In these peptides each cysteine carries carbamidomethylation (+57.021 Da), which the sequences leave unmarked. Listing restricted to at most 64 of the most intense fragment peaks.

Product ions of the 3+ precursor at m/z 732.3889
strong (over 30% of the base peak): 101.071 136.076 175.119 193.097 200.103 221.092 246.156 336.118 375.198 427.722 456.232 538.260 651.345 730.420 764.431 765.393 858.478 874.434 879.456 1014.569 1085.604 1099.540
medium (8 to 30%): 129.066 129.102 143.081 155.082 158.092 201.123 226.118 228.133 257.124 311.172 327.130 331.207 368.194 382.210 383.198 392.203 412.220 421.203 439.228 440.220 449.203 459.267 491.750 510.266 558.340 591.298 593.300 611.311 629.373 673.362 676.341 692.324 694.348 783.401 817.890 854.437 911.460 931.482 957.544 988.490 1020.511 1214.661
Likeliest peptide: not identified

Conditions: Organism(s): Chlorella vulgaris. Recorded for this sample: material: whole cells; treatment: spark discharge; extract: pellet; time: directly processed. enzyme=trypsin. Instrument: Q Exactive, HCD.